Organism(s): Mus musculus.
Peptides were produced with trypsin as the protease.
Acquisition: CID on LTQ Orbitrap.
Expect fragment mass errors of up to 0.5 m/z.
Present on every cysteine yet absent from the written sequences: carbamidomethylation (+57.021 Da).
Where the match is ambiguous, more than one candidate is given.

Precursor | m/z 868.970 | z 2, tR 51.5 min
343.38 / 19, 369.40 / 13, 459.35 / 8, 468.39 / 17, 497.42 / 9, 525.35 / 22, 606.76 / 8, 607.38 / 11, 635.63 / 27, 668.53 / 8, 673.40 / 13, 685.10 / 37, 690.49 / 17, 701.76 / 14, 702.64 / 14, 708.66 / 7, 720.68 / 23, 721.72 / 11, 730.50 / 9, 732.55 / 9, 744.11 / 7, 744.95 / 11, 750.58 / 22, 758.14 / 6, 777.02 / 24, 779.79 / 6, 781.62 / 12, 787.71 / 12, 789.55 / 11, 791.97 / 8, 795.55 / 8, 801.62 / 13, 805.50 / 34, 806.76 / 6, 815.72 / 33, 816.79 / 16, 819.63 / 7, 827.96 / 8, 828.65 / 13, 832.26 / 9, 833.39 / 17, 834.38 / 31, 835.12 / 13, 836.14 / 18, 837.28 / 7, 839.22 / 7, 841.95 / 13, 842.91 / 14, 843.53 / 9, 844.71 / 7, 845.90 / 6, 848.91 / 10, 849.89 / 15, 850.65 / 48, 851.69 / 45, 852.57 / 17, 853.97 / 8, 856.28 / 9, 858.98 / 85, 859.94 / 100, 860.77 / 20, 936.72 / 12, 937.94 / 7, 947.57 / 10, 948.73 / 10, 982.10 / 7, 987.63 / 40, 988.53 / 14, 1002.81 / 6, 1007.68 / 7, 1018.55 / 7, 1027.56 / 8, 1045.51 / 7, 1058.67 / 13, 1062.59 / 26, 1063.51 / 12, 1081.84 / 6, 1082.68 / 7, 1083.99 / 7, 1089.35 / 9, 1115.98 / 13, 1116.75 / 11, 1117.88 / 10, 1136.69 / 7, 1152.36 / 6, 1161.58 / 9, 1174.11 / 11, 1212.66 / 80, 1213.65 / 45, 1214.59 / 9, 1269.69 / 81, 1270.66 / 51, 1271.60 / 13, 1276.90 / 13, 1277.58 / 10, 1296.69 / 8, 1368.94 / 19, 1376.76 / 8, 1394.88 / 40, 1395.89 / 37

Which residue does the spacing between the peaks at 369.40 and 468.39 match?
The difference is 98.99, which corresponds to valine (V), residue mass 99.07.

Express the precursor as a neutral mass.
1735.925 Da, calculated as (m/z − 1.00728) × 2.

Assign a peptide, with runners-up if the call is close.
ALLAVGPGAGEAQCVPVK (confidence 99%)

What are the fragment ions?
859.94 is precursor-H2O 2+, 1269.69 is y13, 1212.66 is y12, 1270.66 is y13 isotope, 1213.65 is y12 isotope, 987.63 is y9, 1394.88 is b15, 1395.89 is b15 isotope, 685.10 is y14 2+, 635.63 is y13 2+, 777.02 is y16 2+, 720.68 is y15 2+, 750.58 is b9, 525.35 is b6, 1368.94 is y14, 343.38 is y3, 468.39 is b5, 988.53 is y9 isotope, 369.40 is b4, 801.62 is y7, 1058.67 is y10, 936.72 is b11, 789.55 is b10-H2O, 497.42 is a6, 730.50 is y6, 732.55 is b9-H2O, 1376.76 is b15-H2O, 1007.68 is b12

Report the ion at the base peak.
The peak at m/z 859.94 comes from precursor-H2O 2+, that is, the whole peptide after loss of water.

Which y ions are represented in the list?
y3, y6, y7, y9, y10, y12, y13, y14, y15 and y16.